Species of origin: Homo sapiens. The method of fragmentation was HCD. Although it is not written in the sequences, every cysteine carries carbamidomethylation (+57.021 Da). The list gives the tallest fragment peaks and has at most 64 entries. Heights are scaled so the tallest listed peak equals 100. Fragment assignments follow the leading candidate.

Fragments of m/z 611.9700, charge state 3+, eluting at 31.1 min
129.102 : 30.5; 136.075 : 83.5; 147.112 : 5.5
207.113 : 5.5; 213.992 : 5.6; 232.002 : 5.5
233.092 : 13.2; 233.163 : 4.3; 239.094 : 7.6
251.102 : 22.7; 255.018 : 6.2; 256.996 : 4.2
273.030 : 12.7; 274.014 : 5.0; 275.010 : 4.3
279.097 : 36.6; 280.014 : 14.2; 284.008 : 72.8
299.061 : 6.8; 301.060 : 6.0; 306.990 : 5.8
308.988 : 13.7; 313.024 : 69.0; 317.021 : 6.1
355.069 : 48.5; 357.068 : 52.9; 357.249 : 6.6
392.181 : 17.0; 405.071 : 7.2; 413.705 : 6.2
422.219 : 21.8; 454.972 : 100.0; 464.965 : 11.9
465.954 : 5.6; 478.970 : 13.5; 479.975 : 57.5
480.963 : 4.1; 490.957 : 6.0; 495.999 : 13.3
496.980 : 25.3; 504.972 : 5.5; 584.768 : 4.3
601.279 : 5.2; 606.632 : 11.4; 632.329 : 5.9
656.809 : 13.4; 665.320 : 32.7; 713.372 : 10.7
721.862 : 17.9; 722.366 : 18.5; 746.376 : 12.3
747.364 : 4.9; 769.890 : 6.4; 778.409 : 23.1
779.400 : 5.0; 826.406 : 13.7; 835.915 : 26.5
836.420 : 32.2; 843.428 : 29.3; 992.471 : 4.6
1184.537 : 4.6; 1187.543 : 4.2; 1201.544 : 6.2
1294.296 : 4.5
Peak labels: y(1)+ +K 147.112, y(5)+ 632.329, y(6)+ +N 746.376, y(7)+ +P 843.428, y(7)++ 422.219, y(10)+ +DNE 1201.544, y(10)++ 601.279, y(11)++ +K 665.320, y(12)++ +I 721.862, y(13)++ +I 778.409, y(14)++ +D 835.915, b(2)+ +YD 279.097, b(3)+ +I 392.181, y(1)-H2O+ 129.102, y(7)-NH3+ 826.406, y(7)-NH3++ 413.705, y(11)-NH3++ 656.809, y(13)-NH3++ 769.890, a(2)+ 251.102, imm Y 136.075, y(12)++ isotope 722.366, y(14)++ isotope 836.420
Possible sequences:
* YDIIKDNEPNNNKEK (99%)
PTMs: none
Calculated mass: 1832.8905 Da
Error: -1.2 ppm
Explained intensity: 41%
From protein: Fibronectin type III domain-containing protein 5 (FNDC5, Q8NAU1)
Species: Homo sapiens
Residues whose order the peaks leave open: D6-E8, N11-E14